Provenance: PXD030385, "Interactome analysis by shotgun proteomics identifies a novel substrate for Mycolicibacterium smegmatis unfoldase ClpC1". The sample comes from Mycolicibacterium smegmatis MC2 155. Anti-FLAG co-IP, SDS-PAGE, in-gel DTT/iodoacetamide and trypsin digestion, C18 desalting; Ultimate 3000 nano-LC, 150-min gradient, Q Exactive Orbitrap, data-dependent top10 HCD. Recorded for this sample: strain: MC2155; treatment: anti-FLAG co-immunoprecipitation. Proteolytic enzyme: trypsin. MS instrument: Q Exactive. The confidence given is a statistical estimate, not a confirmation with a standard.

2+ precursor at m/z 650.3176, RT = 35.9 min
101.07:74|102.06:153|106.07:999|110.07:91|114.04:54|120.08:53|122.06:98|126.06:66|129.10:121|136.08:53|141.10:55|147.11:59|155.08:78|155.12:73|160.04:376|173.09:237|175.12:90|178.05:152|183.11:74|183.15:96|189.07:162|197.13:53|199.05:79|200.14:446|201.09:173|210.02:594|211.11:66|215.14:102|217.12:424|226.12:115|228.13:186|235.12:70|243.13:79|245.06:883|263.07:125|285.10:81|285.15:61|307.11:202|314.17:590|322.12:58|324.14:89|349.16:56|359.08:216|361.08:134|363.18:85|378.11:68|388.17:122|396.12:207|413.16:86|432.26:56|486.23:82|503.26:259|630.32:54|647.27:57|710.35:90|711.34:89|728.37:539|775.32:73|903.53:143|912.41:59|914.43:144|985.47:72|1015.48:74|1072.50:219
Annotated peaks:
* 175.12 = y1 +R
* 503.26 = y5
* 728.37 = y7 +PQ
* 914.43 = y9 +GE
* 1015.48 = y10 +T
* 1072.50 = y11 +G
* 228.13 = b2 +NL
* 285.15 = b3 +G
* 486.23 = y5-NH3
* 711.34 = y7-NH3
* 211.11 = b2-NH3
* 200.14 = a2
* 101.07 = imm. Q
* 102.06 = imm. E
Match: NLGTGEPQPSGSR
Confidence: confident
Runners-up: none in contention
Molecular formula: C52H86N18O21
Error: -0.6 ppm
Bond coverage: 6 of 12
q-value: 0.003
Protein: X-Pro dipeptidyl-peptidase-like protein (MSMEI_2581, I7G909)
Location: 513-525
Protein's organism: Mycolicibacterium smegmatis
Measured neutral mass: 1298.621 Da
Stretches of unproven order: N1-L2, G5-E6, P7-Q8, P9-S12